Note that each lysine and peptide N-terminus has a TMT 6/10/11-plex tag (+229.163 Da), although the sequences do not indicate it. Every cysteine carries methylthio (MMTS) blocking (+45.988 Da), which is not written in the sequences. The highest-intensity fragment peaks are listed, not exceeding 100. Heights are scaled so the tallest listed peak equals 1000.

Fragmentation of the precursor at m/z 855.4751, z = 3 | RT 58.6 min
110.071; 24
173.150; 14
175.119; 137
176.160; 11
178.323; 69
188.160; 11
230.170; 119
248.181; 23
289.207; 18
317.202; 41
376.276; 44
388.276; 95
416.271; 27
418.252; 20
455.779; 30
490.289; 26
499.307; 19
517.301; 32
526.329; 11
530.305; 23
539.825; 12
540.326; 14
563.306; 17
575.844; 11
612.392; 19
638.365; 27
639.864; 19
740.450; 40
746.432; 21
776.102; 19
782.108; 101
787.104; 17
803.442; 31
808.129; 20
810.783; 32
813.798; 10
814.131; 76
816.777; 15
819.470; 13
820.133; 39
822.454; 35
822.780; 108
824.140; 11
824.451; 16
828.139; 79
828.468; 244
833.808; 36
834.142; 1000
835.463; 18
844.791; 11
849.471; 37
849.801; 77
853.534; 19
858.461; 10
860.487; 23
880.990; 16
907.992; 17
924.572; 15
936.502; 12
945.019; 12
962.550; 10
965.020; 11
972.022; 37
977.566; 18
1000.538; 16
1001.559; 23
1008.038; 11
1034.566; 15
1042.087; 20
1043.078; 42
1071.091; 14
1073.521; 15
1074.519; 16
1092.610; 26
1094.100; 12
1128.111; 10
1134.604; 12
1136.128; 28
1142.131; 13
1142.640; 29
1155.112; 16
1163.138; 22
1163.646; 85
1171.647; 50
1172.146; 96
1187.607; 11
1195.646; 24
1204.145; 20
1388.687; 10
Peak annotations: 175.119 is y1, 418.252 is y3, 517.301 is y6^2+, 638.365 is y8^2+, 824.451 is y12^2+, 880.990 is y13^2+, 945.019 is y14^2+, 1001.559 is y15^2+, 317.202 is b1, 416.271 is b2, 563.306 is b3, 1195.646 is b17^2+, 936.502 is y14-NH3^2+, 499.307 is b3-CH4SO, 612.392 is b4-CH4SO, 740.450 is b5-CH4SO, 853.534 is b6-CH4SO, 924.572 is b7-CH4SO, 1142.640 is b9-H2O, 289.207 is a1, 388.276 is a2, 834.142 is parent-CH4SO^3+, 849.471 is parent-H2O^3+, 849.801 is parent-NH3^3+, 230.170 is tag ion
Assignment: SVM[Oxidation]LQIAATELEKEESRR (secure)
Modifications: oxidation on M3; Calculated mass: 2563.4045 Da; Taxon: Mus musculus; Observed mass: 2563.403 Da; Order not shown by the fragments: A7-E10, L11-E12, K13-E15, S16-R17

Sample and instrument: The sample was taken from Mus musculus. Sample details: strain: C57BL/6J; material: quadriceps muscle; extract: TiO2 phosphopeptide enrichment (acetyl-lysine flow-through); sex: female; mixed groups: young, aged, aged + Corylin, pooled reference. Peptides were generated by digestion with trypsin. The measurements were made on Orbitrap Fusion Lumos.